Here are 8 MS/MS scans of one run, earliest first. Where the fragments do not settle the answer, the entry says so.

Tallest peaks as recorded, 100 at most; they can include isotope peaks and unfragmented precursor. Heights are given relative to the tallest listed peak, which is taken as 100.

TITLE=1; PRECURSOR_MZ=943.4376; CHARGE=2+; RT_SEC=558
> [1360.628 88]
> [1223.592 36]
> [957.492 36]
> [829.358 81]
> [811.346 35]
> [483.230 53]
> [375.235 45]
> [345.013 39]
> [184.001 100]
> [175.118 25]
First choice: HSGSRHHEASTHADISR at M+1
Match confidence: leaning
Neutral mass: 1884.861 Da (M+1 peak)
Interpreted peaks: 175.118 y1 | 375.235 y3 | 957.492 y9 | 1223.592 y11 | 1360.628 y12

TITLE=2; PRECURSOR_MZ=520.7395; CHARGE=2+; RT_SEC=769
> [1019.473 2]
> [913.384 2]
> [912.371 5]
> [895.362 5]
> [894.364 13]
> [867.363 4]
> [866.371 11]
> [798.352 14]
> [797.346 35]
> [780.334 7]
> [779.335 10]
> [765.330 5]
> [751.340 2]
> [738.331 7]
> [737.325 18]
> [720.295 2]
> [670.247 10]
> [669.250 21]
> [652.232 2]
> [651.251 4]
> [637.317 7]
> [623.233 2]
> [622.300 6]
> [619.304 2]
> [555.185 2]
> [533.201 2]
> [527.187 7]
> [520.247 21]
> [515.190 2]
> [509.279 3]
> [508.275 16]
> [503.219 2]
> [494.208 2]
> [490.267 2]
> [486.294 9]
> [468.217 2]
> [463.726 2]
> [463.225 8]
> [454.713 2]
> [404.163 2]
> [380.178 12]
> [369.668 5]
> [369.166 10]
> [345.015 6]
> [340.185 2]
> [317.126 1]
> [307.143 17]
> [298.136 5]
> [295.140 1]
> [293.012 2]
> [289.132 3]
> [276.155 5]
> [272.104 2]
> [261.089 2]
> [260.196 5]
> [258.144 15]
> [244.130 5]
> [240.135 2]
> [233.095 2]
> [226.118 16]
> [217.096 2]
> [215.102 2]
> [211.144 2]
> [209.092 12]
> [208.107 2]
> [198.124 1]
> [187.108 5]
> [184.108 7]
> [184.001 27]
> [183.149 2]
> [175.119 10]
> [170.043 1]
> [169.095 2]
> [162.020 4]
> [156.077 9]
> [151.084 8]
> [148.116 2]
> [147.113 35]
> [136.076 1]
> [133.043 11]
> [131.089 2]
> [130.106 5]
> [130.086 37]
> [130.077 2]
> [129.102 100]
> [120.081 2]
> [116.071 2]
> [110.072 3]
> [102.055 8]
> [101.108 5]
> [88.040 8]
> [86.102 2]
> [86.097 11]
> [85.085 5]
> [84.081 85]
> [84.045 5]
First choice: DKC[Carbamidomethyl]EPLEK, carrying a sodium ion in place of a proton (+21.982 Da) at an undetermined site
Match confidence: fairly confident
Neutral mass: 1039.464 Da
Interpreted peaks: 84.045 imm(E-H2O) | 84.081 imm(K-NH3) | 85.085 imm(K-NH3) M+1 | 86.097 imm(L/I) | 88.040 a1 | 101.108 imm(K) | 102.055 imm(E) | 129.102 y1-H2O | 130.086 y1-NH3 | 130.106 y1-H2O M+1 | 131.089 y1-NH3 M+1 | 133.043 imm(C(cam)) | 147.113 y1 | 148.116 y1 M+1 | 226.118 b2-H2O | 244.130 b2 | 258.144 y2-H2O | 276.155 y2 | 340.185 PLE internal | 404.163 b3 | 454.713 y7-NH3²⁺ | 463.225 y7²⁺ | 463.726 y7²⁺ M+1 | 486.294 y4 | 527.187 a4 | 555.185 b4 | 619.304 y5-H2O | 637.317 y5 | 652.232 b5 | 737.325 a6 | 738.331 a6 M+1 | 765.330 b6 | 779.335 y6-H2O | 780.334 y6-H2O M+1 | 797.346 y6 | 798.352 y6 M+1 | 866.371 a7 | 894.364 b7 | 895.362 b7 M+1

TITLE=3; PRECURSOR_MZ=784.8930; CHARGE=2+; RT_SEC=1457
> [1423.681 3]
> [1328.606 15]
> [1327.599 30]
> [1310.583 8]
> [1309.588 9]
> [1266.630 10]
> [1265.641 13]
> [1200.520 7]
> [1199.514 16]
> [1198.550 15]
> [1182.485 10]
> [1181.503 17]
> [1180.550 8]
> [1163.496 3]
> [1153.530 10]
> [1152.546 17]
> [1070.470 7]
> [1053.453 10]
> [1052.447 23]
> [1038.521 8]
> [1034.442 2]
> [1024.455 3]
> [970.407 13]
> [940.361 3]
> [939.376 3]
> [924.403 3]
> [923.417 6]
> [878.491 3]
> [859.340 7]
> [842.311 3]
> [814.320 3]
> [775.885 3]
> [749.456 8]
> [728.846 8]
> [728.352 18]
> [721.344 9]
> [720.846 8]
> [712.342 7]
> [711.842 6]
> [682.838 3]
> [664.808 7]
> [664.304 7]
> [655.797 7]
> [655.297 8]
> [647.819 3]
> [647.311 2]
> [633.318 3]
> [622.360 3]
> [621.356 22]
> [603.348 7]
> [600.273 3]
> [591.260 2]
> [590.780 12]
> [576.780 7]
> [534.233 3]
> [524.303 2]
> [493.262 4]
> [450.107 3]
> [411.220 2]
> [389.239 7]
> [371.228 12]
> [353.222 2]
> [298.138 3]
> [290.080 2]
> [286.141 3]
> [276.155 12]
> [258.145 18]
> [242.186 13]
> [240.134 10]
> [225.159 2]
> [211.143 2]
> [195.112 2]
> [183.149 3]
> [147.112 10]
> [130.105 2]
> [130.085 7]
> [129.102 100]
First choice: LKEC[Carbamidomethyl]C[Carbamidomethyl]EKPLLEK with a sodium ion in place of a proton (+21.982 Da); the site is not settled
Match confidence: fairly confident
Source protein: Albumin (ALB, P02768)
Protein positions: 299-310
Neutral mass: 1567.771 Da
Interpreted peaks: 129.102 y1-H2O | 130.085 y1-NH3 | 130.105 y1-H2O M+1 | 147.112 y1 | 225.159 b2-NH3 | 242.186 b2 | 298.138 y2 | 353.222 b3-H2O | 371.228 b3 | 411.220 y3 | 524.303 y4 | 590.780 y9-H2O²⁺ | 591.260 y9-NH3²⁺ | 603.348 y5-H2O | 621.356 y5 | 622.360 y5 M+1 | 655.297 y10-H2O²⁺ | 655.797 y10-H2O²⁺ M+1 | 664.304 y10²⁺ | 664.808 y10²⁺ M+1 | 711.842 b11²⁺ | 712.342 b11²⁺ M+1 | 728.352 y11²⁺ | 749.456 y6 | 775.885 precursor-H2O²⁺ | 878.491 y7 | 1038.521 y8 | 1180.550 y9-H2O | 1198.550 y9 | 1309.588 y10-H2O | 1310.583 y10-H2O M+1 | 1327.599 y10 | 1328.606 y10 M+1

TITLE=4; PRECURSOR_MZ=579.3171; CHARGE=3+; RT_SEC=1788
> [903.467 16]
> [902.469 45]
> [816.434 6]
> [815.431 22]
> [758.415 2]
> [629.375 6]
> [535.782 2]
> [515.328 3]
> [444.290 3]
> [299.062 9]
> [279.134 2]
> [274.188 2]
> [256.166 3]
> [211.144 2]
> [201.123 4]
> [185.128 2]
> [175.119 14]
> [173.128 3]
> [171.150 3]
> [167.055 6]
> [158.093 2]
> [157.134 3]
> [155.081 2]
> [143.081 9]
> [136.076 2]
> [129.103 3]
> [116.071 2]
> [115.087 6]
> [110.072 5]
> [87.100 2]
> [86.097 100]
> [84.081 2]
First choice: Q[Deamidated]YRKAAISGENAGLVR at M+2
Match confidence: fairly confident
Other possibilities: QYRKAAISGENAGLVR at M+3 [doubtful]
Cleavages seen: 8 of 15
Source protein: Inter-alpha-trypsin inhibitor heavy chain H1 (ITIH1, P19827)
Protein positions: 122-137
Neutral mass: 1734.929 Da (M+2 peak)
Interpreted peaks, assuming the first: 84.081 imm(K-NH3) | 86.097 imm(L/I) | 87.100 imm(L/I) M+1 | 115.087 AA-CO internal | 136.076 imm(Y) | 143.081 AA internal | 157.134 AI-CO internal | 158.093 y1-NH3 | 173.128 IS-CO internal | 175.119 y1 | 185.128 AI internal | 201.123 IS internal | 256.166 AAI internal | 274.188 y2 | 444.290 y4 | 515.328 y5 | 629.375 y6 | 758.415 y7 | 815.431 y8 | 816.434 y8 M+1 | 902.469 y9 | 903.467 y9 M+1

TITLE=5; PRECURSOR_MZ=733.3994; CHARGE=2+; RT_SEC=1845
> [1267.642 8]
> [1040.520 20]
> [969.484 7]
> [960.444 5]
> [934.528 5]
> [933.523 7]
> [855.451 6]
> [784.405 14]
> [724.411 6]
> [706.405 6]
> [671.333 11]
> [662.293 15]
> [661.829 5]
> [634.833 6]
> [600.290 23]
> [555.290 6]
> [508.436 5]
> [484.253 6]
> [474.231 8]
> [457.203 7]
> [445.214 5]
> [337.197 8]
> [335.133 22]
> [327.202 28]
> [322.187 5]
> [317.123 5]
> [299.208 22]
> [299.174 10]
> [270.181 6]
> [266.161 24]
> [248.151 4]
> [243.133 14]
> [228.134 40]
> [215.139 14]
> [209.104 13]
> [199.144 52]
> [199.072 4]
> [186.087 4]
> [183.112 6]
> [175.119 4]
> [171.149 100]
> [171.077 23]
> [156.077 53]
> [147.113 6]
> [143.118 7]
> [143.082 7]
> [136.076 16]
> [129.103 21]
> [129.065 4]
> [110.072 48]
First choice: no confident match
Neutral mass: 1464.784 Da

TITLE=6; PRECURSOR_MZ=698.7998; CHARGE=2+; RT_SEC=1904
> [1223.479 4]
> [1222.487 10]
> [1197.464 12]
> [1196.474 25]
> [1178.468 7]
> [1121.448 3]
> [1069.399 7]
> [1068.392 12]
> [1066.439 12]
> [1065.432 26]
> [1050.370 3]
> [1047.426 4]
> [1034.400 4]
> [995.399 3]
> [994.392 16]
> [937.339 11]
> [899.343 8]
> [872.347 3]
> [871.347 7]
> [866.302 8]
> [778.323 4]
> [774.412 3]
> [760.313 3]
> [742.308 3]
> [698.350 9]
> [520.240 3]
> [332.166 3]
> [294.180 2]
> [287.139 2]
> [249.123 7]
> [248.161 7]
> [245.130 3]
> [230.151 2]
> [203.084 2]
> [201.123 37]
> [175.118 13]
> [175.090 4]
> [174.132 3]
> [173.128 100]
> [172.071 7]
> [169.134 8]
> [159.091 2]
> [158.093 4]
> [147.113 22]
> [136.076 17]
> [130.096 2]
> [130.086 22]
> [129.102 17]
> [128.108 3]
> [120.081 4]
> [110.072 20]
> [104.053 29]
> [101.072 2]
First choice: SLMASEEEYSTK with a sodium ion in place of a proton (+21.982 Da); the site is not settled
Match confidence: fairly confident
Neutral mass: 1395.585 Da
Interpreted peaks: 104.053 imm(M) | 129.102 y1-H2O | 130.086 y1-NH3 | 136.076 imm(Y) | 147.113 y1 | 173.128 a2 | 174.132 a2 M+1 | 175.090 MA-CO internal | 201.123 b2 | 203.084 MA internal | 230.151 y2-H2O | 245.130 LM internal | 248.161 y2 | 332.166 b3 | 760.313 y6-H2O | 778.323 y6 | 871.347 a8 | 872.347 a8 M+1 | 899.343 b8 | 994.392 y8 | 995.399 y8 M+1 | 1047.426 y9-H2O | 1065.432 y9 | 1066.439 y9 M+1 | 1178.468 y10-H2O | 1196.474 y10

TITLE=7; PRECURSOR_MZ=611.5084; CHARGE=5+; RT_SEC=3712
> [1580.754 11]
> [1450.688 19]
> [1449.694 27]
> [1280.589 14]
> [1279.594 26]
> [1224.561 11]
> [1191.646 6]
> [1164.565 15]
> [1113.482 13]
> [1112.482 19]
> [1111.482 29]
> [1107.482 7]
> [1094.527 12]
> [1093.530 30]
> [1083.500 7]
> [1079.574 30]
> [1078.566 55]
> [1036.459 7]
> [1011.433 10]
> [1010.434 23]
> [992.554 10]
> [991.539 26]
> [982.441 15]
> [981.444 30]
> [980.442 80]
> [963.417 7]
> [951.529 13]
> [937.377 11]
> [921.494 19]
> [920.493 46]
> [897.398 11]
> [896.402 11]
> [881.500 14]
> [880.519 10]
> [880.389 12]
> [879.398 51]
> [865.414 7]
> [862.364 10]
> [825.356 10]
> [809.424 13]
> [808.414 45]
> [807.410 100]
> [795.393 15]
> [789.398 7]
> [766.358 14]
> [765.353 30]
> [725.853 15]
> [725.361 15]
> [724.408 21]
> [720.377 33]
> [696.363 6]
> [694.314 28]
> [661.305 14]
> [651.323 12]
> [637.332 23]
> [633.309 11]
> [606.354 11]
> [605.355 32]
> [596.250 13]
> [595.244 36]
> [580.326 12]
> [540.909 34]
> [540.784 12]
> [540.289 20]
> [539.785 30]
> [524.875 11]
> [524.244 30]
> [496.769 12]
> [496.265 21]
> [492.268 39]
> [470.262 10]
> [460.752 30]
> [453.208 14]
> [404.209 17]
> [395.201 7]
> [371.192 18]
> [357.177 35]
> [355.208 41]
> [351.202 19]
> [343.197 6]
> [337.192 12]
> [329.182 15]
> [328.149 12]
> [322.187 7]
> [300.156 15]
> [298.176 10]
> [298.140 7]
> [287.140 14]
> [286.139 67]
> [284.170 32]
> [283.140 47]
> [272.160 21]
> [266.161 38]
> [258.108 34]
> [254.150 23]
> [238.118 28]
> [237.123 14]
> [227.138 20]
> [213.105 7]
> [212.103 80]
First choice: VADALTNAVAH[Carbamidomethyl]VDDMPNALSALSDLHAHK
Match confidence: tentative
Other possibilities: VADALTNAVAHVD[Carbamidomethyl]DMPNALSALSDLHAHK [doubtful]; VADALTNAVAHVDD[Carbamidomethyl]MPNALSALSDLHAHK [doubtful]
Neutral mass: 3052.506 Da
Interpreted peaks, assuming the first: 254.150 ALS-H2O internal | 258.108 ADA internal | 266.161 y2-H2O | 272.160 ALS internal | 283.140 PNA internal | 284.170 y2 | 286.139 b3 | 287.140 b3 M+1 | 300.156 DAL internal | 322.187 LHA internal | 329.182 a4 | 343.197 ALSA internal | 355.208 y3 | 357.177 b4 | 371.192 ADAL internal | 395.201 y7-H2O²⁺ | 404.209 y7²⁺ | 453.208 SDLH internal | 460.752 y8²⁺ | 470.262 b5 | 492.268 y4 | 496.265 y9²⁺ | 496.769 y9²⁺ M+1 | 539.785 y10²⁺ | 540.289 y10²⁺ M+1 | 605.355 y5 | 606.354 y5 M+1 | 720.377 y6 | 725.361 b14²⁺ | 789.398 y7-H2O | 807.410 y7 | 808.414 y7 M+1 | 809.424 y7 M+2 | 920.493 y8 | 921.494 y8 M+1 | 991.539 y9 | 1078.566 y10 | 1079.574 y10 M+1 | 1191.646 y11 | 1449.694 b14 | 1450.688 b14 M+1 | 1580.754 b15

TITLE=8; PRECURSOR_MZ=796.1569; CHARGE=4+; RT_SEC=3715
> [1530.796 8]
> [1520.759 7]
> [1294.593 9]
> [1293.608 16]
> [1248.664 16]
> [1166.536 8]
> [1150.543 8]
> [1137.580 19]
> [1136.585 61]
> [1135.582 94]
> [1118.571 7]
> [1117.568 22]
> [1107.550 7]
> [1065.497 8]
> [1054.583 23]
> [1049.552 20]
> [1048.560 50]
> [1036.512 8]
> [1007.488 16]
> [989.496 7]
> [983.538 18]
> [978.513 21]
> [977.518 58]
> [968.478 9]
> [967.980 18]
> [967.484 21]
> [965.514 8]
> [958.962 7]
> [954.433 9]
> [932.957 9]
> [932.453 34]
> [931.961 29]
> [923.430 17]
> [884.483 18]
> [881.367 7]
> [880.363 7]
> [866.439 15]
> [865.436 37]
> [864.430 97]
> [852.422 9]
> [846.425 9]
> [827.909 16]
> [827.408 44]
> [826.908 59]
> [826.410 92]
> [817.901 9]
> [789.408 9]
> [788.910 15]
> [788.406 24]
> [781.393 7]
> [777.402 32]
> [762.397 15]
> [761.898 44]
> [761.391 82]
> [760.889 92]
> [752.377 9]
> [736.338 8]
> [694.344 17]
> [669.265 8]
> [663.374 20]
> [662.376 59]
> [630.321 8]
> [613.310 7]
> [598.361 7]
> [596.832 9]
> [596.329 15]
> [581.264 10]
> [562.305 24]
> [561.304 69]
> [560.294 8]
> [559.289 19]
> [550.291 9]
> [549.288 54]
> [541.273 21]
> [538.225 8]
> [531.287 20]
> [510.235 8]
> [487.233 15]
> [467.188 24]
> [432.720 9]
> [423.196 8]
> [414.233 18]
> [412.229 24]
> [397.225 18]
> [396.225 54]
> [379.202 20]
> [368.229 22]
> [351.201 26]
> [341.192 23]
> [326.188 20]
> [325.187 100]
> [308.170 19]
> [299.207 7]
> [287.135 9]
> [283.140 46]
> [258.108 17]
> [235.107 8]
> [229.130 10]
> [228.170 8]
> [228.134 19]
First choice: KVADALTNAVAHVDDMPNALSALSDLHAH[Carbamidomethyl]K
Match confidence: tentative
Other possibilities: KVADALTNAVAHVDDMPNALSALSDLHAHK[Carbamidomethyl] [doubtful]
Neutral mass: 3180.598 Da
Interpreted peaks, assuming the first: 228.170 b2 | 258.108 ADA internal | 283.140 PNA internal | 287.135 TNA internal | 299.207 b3 | 308.170 VAH internal | 341.192 y2 | 379.202 y10³⁺ | 396.225 b4-H2O | 397.225 b4-H2O M+1 | 412.229 y3 | 414.233 b4 | 423.196 AHVD internal | 432.720 y7²⁺ | 467.188 HVDD internal | 549.288 y4 | 550.291 y4 M+1 | 559.289 y10-H2O²⁺ | 596.329 b12²⁺ | 596.832 b12²⁺ M+1 | 598.361 b6 | 662.376 y5 | 663.374 y5 M+1 | 752.377 b15-NH3²⁺ | 760.889 b15²⁺ | 761.391 b15²⁺ M+1 | 761.898 b15²⁺ M+2 | 762.397 b15²⁺ M+3 | 777.402 y6 | 817.901 b16-NH3²⁺ | 826.410 b16²⁺ | 826.908 b16²⁺ M+1 | 827.408 b16²⁺ M+2 | 827.909 b16²⁺ M+3 | 846.425 y7-H2O | 864.430 y7 | 865.436 y7 M+1 | 866.439 y7 M+2 | 884.483 b9 | 923.430 b18-NH3²⁺ | 931.961 b18²⁺ | 958.962 b19-NH3²⁺ | 967.484 b19²⁺ | 967.980 b19²⁺ M+1 | 968.478 b19²⁺ M+2 | 977.518 y8 | 978.513 y8 M+1 | 983.538 b10 | 1048.560 y9 | 1054.583 b11 | 1117.568 y10-H2O | 1118.571 y10-H2O M+1 | 1135.582 y10 | 1136.585 y10 M+1 | 1137.580 y10 M+2 | 1248.664 y11 | 1520.759 b15 | 1530.796 y14

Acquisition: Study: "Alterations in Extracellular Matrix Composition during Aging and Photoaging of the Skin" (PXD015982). The sample under study is from Homo sapiens. The study examines how intrinsic aging and photoaging change the proteomic composition of the human dermal extracellular matrix. Skin from six donors in two groups (likely young and aged) was sampled at the hip, the inner arm (sun-protected) and the forearm (sun-exposed). Each sample was split into sequential cellular, soluble ECM and insoluble ECM fractions, which were analysed separately. Sample conditions: material: skin, inner arm (sun-protected); extract: cellular fraction (NaCl/CHAPS). Digestion was done with trypsin. Measurements were performed with LTQ Orbitrap Velos as the instrument.